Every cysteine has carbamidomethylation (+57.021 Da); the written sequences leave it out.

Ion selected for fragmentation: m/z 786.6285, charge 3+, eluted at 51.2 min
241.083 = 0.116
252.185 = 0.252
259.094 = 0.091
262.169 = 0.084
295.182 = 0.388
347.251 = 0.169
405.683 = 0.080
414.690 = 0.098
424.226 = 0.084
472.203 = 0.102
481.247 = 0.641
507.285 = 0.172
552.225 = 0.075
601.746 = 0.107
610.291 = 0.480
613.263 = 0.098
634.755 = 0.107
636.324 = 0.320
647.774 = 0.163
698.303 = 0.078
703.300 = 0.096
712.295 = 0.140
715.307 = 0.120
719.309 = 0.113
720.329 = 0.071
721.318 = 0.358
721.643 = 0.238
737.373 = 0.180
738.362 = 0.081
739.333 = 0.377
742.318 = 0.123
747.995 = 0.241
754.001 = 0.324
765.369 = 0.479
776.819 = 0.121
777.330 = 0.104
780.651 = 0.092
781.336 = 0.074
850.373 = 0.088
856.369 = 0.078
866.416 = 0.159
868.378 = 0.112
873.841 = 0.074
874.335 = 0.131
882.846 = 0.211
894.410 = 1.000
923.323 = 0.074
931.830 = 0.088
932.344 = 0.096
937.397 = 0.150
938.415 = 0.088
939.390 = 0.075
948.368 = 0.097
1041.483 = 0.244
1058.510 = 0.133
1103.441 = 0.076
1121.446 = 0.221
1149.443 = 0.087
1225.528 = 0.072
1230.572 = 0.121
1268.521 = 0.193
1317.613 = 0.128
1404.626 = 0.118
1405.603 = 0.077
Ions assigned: 241.083 -> EE-18 internal; 259.094 -> EE internal; 295.182 -> y3; 347.251 -> b3; 424.226 -> y4; 481.247 -> y5; 507.285 -> b4; 610.291 -> y6; 613.263 -> b10-98^2; 636.324 -> b5; 721.318 -> y7-18; 737.373 -> a6; 739.333 -> y7; 765.369 -> b6; 850.373 -> y8-18; 866.416 -> a7; 868.378 -> y8; 894.410 -> b7; 937.397 -> y9-98; 1041.483 -> b8; 1225.528 -> b10-98
Assignment: R(+6)IACEEEFS(ph)DS(ph)EEEGEGGR(+6) (firm, 99%)
PTMs: a heavy SILAC label on R1, phosphorylation on S9, phosphorylation on S11 and a heavy SILAC label on R19
Theoretical neutral mass: 2356.8595 Da
Precursor error: +1.8 ppm
Matched intensity: 52%
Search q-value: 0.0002
From protein: Histone deacetylase 1 (HDAC1, Q13547)
Protein positions: 413-431
Organism: Homo sapiens
Order taken from the database: R1-A3, S9-S11, G17-R19

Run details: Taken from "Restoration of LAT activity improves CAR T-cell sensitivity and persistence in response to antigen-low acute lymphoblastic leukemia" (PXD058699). Sample origin: Homo sapiens. Conditions of this sample: strain: Jurkat (CD22BBz CAR clone) co-incubated with NALM6; material: cells; time: 15 min co-incubation; extract: phosphopeptides (TiO2 and Fe-NTA enrichment); fraction: high pH fraction 6. Peptides were produced with trypsin as the protease. Note that the data were acquired on Q Exactive HF-X with HCD fragmentation.